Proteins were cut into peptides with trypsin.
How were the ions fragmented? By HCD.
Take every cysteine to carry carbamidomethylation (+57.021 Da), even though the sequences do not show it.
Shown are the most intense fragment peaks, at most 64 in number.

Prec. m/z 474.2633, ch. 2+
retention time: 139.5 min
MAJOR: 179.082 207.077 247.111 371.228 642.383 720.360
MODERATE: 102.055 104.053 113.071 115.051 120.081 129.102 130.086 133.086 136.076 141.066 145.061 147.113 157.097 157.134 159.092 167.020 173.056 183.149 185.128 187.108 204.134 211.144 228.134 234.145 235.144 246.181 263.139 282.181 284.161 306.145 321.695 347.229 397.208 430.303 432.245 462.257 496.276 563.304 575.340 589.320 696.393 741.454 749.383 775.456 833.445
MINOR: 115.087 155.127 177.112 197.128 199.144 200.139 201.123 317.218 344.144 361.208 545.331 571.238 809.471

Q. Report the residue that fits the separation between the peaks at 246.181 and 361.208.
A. It works out to 115.027, which fits aspartate (D) (residue mass 115.027).

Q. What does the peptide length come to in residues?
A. Its length is 8 residues.

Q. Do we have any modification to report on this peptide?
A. Yes (carbamylation on the N-terminus).

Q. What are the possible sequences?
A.
  (+43.01)-YVPLADVK [almost certain]

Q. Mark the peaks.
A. b1 at 207.08, y6 at 642.38, a1 at 179.08, y7^2+ at 371.23, y6^2+ at 321.70, int(PLAD) at 397.21, y1-H2O at 129.10, immonium Y at 136.08, y2 at 246.18, y1 at 147.11, int(LA-CO) at 157.13, int(PLADV) at 496.28, int(LA) at 185.13, int(PL) at 211.14, int(PL-CO) at 183.15, y1-NH3 at 130.09, int(PLA) at 282.18, b2 at 306.15, y7 at 741.45, y4 at 432.25, y3 at 361.21, y5 at 545.33, int(VP) at 197.13

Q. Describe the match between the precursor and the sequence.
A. The deviation from the calculated m/z of 474.2635 is -0.4 ppm.

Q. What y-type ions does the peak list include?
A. y1, y2, y3, y4, y5, y6 and y7.

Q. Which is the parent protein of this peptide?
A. Lamina-associated polypeptide 2, isoforms beta/gamma (TMPO, P42167), residues 394 to 401.

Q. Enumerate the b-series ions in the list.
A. b1 and b2.